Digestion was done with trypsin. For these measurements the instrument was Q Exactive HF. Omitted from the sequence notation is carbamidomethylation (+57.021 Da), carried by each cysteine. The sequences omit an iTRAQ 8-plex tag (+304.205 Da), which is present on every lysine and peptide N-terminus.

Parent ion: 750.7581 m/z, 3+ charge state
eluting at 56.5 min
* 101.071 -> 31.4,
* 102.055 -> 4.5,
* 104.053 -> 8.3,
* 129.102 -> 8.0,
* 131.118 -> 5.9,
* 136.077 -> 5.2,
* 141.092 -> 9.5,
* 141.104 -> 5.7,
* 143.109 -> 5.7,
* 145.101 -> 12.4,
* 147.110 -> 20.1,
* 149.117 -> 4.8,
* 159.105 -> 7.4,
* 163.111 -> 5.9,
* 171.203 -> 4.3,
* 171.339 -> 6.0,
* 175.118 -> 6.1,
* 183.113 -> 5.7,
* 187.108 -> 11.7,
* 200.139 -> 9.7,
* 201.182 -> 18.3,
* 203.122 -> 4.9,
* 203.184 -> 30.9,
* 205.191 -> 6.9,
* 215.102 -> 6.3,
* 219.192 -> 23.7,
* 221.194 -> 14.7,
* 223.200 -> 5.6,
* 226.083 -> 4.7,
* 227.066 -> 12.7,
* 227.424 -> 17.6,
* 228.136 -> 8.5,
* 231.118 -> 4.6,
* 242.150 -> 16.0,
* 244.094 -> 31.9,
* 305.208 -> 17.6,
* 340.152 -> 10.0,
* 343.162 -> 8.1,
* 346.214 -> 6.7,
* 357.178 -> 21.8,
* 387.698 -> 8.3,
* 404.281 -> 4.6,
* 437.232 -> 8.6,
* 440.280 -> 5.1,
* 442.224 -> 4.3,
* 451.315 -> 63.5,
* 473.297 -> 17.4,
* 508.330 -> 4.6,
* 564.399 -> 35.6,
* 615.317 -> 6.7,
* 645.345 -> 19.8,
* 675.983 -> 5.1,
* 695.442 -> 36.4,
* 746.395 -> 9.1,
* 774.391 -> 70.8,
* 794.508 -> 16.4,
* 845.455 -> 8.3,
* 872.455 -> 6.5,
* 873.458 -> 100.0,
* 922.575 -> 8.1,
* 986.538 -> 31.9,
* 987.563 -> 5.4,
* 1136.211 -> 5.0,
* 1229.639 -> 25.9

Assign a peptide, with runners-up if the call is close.
PAGDEVLQDVQVMLK
ID confidence: 0.99

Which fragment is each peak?
451.315 = y1, 564.399 = y2, 695.442 = y3, 794.508 = y4, 922.575 = y5, 473.297 = b2, 645.345 = b4, 774.391 = b5, 873.458 = b6, 986.538 = b7, 1229.639 = b9, 746.395 = a5, 187.108 = int DV-28, 215.102 = int DV, 242.150 = int LQ, 244.094 = int QD, 343.162 = int QDV, 357.178 = int LQD, 442.224 = int DVQV, 101.071 = Imm-Q, 102.055 = Imm-E, 104.053 = Imm-M

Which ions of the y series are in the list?
y1, y2, y3, y4 and y5.